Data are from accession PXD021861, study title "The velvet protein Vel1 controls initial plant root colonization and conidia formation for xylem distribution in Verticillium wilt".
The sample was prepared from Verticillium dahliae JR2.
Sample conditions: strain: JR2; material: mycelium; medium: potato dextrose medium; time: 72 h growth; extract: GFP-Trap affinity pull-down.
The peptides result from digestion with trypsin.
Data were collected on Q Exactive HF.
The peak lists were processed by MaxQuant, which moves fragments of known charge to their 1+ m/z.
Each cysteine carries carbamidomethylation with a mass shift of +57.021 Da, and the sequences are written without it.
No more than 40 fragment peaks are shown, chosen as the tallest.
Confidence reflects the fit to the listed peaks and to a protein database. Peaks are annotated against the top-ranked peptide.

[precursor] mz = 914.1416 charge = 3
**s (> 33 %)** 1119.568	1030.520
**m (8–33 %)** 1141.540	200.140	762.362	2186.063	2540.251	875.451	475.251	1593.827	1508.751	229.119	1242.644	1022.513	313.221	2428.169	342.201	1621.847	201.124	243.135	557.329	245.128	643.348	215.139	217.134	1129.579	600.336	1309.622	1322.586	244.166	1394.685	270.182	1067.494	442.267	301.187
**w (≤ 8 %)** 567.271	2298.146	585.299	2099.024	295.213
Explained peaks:
- 244.166: y2
- 301.187: y3
- 475.251: y5
- 762.362: y8
- 875.451: y9
- 1022.513: y10
- 1119.568: y11
- 2099.024: y20
- 2186.063: y21
- 2428.169: y23
- 200.140: b2
- 313.221: b3
- 442.267: b4
- 1508.751: b14
- 1621.847: b15
- 295.213: b3-H2O
- 201.124: int. LS
- 215.139: int. IT
- 217.134: int. PF-CO
- 243.135: int. IE
- 245.128: int. PF
Likeliest peptide: AKIELSSSLQTDVNLPFITADSSGPK plus a sodium ion in place of a proton (+21.982 Da), site not determined
Probability: 90%
Could also be: none found
Source protein: Iron-sulfur cluster biogenesis chaperone, mitochondrial (BJF96_g2420, A0A2J8CSB9); Organism: Verticillium dahliae